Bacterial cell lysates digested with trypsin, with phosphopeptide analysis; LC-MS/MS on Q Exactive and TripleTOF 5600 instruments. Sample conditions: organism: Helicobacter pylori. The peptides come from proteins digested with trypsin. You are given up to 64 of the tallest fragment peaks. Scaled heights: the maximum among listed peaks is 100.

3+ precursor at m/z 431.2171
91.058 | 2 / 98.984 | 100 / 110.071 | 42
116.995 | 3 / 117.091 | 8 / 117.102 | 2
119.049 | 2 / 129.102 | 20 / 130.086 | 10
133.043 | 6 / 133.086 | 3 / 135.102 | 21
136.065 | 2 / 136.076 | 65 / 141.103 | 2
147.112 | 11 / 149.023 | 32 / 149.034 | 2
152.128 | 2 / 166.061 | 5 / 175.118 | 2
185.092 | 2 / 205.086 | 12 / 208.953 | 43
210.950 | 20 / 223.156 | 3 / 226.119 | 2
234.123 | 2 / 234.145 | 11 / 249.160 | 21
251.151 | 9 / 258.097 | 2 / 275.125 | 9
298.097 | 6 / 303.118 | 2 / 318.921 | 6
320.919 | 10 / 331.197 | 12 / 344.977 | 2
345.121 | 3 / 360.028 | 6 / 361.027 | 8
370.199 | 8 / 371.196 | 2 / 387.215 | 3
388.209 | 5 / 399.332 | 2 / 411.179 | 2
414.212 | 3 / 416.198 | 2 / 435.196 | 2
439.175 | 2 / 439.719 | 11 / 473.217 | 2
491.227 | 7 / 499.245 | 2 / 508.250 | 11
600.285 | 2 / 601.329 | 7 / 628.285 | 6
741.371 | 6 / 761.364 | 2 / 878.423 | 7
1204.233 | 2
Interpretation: YIHHIHC[Carbamidomethyl]PSK
Reliability: 0.99
Modified residues: carbamidomethylation on C7; Elemental formula: C58H86N18O14S; Mass error: +0.2 ppm; Intensity explained: 42%; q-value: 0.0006
Fragment assignments: imm. H at 110.07, y1-H2O at 129.10, y1-NH3 at 130.09, imm. C(cam) at 133.04, imm. Y at 136.08, y1 at 147.11, y2 at 234.15, a2 at 249.16, y3 at 331.20, internal-C[Carbamidomethyl]PS at 345.12, internal-IHH at 388.21, internal-IHC[Carbamidomethyl] at 411.18, b3 at 414.21, y7 2+ at 439.72, y4-H2O at 473.22, y4 at 491.23, y8-H2O 2+ at 499.25, y8 2+ at 508.25, y5 at 628.29, y6 at 741.37, y7 at 878.42